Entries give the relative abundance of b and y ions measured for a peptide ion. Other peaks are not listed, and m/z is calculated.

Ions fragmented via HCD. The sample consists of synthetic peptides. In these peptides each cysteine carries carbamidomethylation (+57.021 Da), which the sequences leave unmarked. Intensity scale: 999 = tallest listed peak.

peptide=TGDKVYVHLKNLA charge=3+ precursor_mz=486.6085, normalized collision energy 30
<pre>
159.076 : 500 [b2]
203.139 : 357 [y2]
274.103 : 285 [b3]
332.669 : 71 [b6^2]
348.214 : 642 [y6^2]
397.748 : 143 [y7^2]
402.198 : 285 [b4]
445.277 : 428 [y4]
450.732 : 856 [b8^2]
501.267 : 571 [b5]
507.274 : 285 [b9^2]
528.814 : 285 [y9^2]
558.361 : 714 [y5]
571.322 : 357 [b10^2]
628.343 : 999 [b11^2]
650.375 : 428 [y11^2]
664.330 : 856 [b6]
678.885 : 357 [y12^2]
684.885 : 357 [b12^2]
695.420 : 571 [y6]
763.398 : 785 [b7]
900.457 : 71 [b8]
1013.541 : 143 [b9]
</pre>

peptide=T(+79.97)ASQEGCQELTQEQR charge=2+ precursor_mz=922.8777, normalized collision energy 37
<pre>
175.119 : 210 [y1]
303.178 : 380 [y2]
432.220 : 290 [y3]
560.279 : 300 [y4]
661.326 : 689 [y5]
774.410 : 539 [y6]
903.453 : 440 [y7]
1031.512 : 350 [y8]
1191.542 : 270 [y9]
1248.564 : 999 [y10]
1377.606 : 440 [y11]
1505.665 : 170 [y12]
</pre>

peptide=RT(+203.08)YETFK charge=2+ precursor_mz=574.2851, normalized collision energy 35
<pre>
147.113 : 999 [y1]
294.181 : 490 [y2]
395.229 : 260 [y3]
461.235 : 30 [b2]
524.271 : 60 [y4]
624.299 : 50 [b3]
687.335 : 60 [y5]
753.341 : 480 [b4]
854.389 : 539 [b5]
1001.457 : 190 [b6]
</pre>

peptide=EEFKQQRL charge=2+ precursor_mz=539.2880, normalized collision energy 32
<pre>
132.102 : 20 [y1]
259.092 : 310 [b2]
288.203 : 100 [y2]
336.711 : 260 [y5^2]
410.245 : 549 [y6^2]
416.262 : 310 [y3]
473.741 : 470 [b7^2]
474.767 : 70 [y7^2]
544.320 : 999 [y4]
672.415 : 480 [y5]
819.484 : 539 [y6]
</pre>

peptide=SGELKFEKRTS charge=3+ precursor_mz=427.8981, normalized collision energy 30
<pre>
145.061 : 210 [b2]
207.098 : 20 [y2]
246.150 : 30 [y4^2]
274.103 : 100 [b3]
310.672 : 20 [y5^2]
363.199 : 60 [y3]
384.206 : 70 [y6^2]
387.187 : 10 [b4]
448.253 : 270 [y7^2]
491.294 : 150 [y4]
504.795 : 539 [y8^2]
569.317 : 300 [y9^2]
588.822 : 130 [b10^2]
597.828 : 999 [y10^2]
620.336 : 140 [y5]
767.405 : 400 [y6]
895.500 : 50 [y7]
</pre>

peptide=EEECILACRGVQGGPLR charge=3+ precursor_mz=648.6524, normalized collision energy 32
<pre>
175.119 : 40 [y1]
259.092 : 60 [b2]
388.135 : 20 [b3]
470.278 : 30 [y9^2]
499.299 : 70 [y5]
548.166 : 20 [b4]
550.293 : 180 [y10^2]
585.812 : 629 [y11^2]
627.357 : 70 [y6]
642.354 : 999 [y12^2]
698.896 : 320 [y13^2]
778.911 : 280 [y14^2]
783.447 : 40 [y8]
843.432 : 290 [y15^2]
907.954 : 20 [y16^2]
</pre>

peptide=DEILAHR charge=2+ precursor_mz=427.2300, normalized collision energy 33
<pre>
175.119 : 20 [y1]
245.077 : 539 [b2]
248.653 : 110 [y4^2]
305.195 : 110 [y5^2]
312.178 : 50 [y2]
358.161 : 60 [b3]
369.716 : 20 [y6^2]
383.215 : 140 [y3]
496.299 : 999 [y4]
609.383 : 539 [y5]
738.426 : 20 [y6]
</pre>

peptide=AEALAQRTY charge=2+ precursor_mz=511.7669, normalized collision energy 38
<pre>
182.081 : 50 [y1]
201.087 : 969 [b2]
272.124 : 400 [b3]
283.129 : 40 [y2]
385.208 : 10 [b4]
439.230 : 120 [y3]
567.289 : 320 [y4]
638.326 : 999 [y5]
740.405 : 10 [b7]
751.410 : 460 [y6]
822.447 : 769 [y7]
951.489 : 30 [y8]
</pre>

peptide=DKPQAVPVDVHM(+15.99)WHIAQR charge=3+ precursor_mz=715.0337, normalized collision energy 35
<pre>
175.119 : 755 [y1]
244.129 : 292 [b2]
303.178 : 171 [y2]
312.682 : 73 [y5^2]
320.177 : 73 [b6^2]
341.182 : 49 [b3]
374.215 : 560 [y3]
479.240 : 122 [y7^2]
487.299 : 414 [y4]
540.278 : 97 [b5]
547.769 : 292 [y8^2]
593.814 : 49 [b11^2]
597.303 : 366 [y9^2]
624.358 : 634 [y5]
639.346 : 195 [b6]
654.817 : 171 [y10^2]
667.332 : 49 [b12^2]
704.351 : 73 [y11^2]
752.878 : 999 [y12^2]
802.412 : 171 [y13^2]
810.437 : 585 [y6]
835.467 : 24 [b8]
837.930 : 146 [y14^2]
901.960 : 49 [y15^2]
950.494 : 146 [b9]
957.472 : 195 [y7]
1049.563 : 49 [b10]
1094.531 : 122 [y8]
</pre>

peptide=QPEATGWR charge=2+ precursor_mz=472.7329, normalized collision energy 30
<pre>
175.119 : 350 [y1]
260.137 : 50 [y4^2]
361.198 : 150 [y2]
408.704 : 130 [y7^2]
418.220 : 929 [y3]
519.267 : 979 [y4]
590.305 : 639 [y5]
719.347 : 999 [y6]
770.347 : 40 [b7]
816.400 : 90 [y7]
</pre>

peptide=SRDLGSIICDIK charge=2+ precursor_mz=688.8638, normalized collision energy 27
<pre>
147.113 : 350 [y1]
244.140 : 40 [b2]
260.197 : 839 [y2]
359.167 : 80 [b3]
365.198 : 20 [b7^2]
375.224 : 90 [y3]
421.740 : 40 [b8^2]
472.251 : 30 [b4]
501.755 : 20 [b9^2]
529.273 : 20 [b5]
535.254 : 170 [y4]
559.269 : 120 [b10^2]
615.811 : 20 [b11^2]
616.305 : 60 [b6]
645.348 : 10 [y11^2]
648.339 : 90 [y5]
729.389 : 200 [b7]
761.423 : 20 [y6]
842.473 : 280 [b8]
848.455 : 20 [y7]
905.476 : 50 [y8]
1002.504 : 70 [b9]
1018.560 : 60 [y9]
1117.531 : 999 [b10]
1133.587 : 60 [y10]
1230.615 : 250 [b11]
</pre>

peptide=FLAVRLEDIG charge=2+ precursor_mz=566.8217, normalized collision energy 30
<pre>
189.123 : 70 [y2]
261.160 : 490 [b2]
332.197 : 90 [b3]
472.764 : 90 [b8^2]
587.366 : 30 [b5]
700.450 : 20 [b6]
702.378 : 90 [y6]
801.446 : 130 [y7]
829.493 : 80 [b7]
872.484 : 999 [y8]
944.520 : 629 [b8]
985.568 : 90 [y9]
</pre>

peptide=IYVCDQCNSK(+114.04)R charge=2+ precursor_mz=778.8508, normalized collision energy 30
<pre>
175.119 : 110 [y1]
277.155 : 979 [b2]
376.223 : 120 [b3]
417.257 : 50 [y2]
504.289 : 130 [y3]
511.228 : 30 [y7^2]
591.243 : 360 [y8^2]
618.332 : 150 [y4]
640.777 : 430 [y9^2]
722.309 : 240 [y10^2]
778.362 : 490 [y5]
779.339 : 240 [b6]
906.421 : 400 [y6]
1021.448 : 609 [y7]
1181.479 : 999 [y8]
1280.547 : 579 [y9]
1443.610 : 60 [y10]
</pre>

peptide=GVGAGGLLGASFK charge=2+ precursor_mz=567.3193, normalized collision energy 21
<pre>
147.113 : 90 [y1]
157.097 : 440 [b2]
214.119 : 280 [b3]
285.156 : 470 [b4]
294.181 : 120 [y2]
342.177 : 150 [b5]
381.213 : 210 [y3]
399.199 : 50 [b6]
425.245 : 50 [y9^2]
452.250 : 90 [y4]
460.764 : 60 [y10^2]
489.274 : 769 [y11^2]
509.272 : 549 [y5]
512.283 : 140 [b7]
538.809 : 50 [y12^2]
622.356 : 460 [y6]
625.367 : 210 [b8]
682.388 : 30 [b9]
735.440 : 130 [y7]
753.425 : 100 [b10]
792.461 : 310 [y8]
840.457 : 50 [b11]
849.483 : 999 [y9]
920.520 : 160 [y10]
977.541 : 849 [y11]
987.526 : 40 [b12]
</pre>